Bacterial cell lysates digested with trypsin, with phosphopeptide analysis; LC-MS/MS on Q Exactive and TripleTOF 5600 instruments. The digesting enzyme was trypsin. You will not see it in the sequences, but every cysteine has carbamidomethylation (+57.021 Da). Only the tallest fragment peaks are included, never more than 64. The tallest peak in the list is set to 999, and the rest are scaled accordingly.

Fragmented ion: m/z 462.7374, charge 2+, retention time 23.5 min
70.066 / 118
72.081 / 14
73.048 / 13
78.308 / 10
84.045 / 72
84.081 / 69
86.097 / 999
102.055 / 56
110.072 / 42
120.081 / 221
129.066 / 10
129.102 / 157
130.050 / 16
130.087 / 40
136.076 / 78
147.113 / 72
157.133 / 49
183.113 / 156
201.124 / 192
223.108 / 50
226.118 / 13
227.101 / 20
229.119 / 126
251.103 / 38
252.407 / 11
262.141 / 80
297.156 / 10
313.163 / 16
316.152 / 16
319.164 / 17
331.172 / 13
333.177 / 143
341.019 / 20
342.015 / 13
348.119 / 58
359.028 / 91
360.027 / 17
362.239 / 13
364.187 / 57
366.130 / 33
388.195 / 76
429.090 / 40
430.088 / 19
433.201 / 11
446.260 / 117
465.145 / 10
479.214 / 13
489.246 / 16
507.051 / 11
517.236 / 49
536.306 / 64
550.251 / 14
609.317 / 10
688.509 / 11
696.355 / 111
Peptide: LDSYLADK
Assignment confidence: 0.99
PTMs: none; Molecular formula: C41H65N9O15; Intensity explained: 65%; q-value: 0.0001
Ion assignments:
- 84.081: K-NH3 immonium
- 86.097: L/I immonium
- 129.102: y1-H2O
- 130.087: y1-NH3
- 136.076: Y immonium
- 147.113: y1
- 201.124: a2
- 223.108: internal SY-CO
- 229.119: b2
- 251.103: internal SY
- 262.141: y2
- 316.152: b3
- 333.177: y3
- 348.119: internal DSY-H2O
- 364.187: internal SYL
- 366.130: internal DSY
- 446.260: y4
- 479.214: b4
- 609.317: y5
- 696.355: y6
Looks chimeric with: RSSGELESHTDSPEFISSSKK/5 at m/z 462.43, with b3 331.172, y3 362.239, b4 388.195, b5 517.236, y5 536.306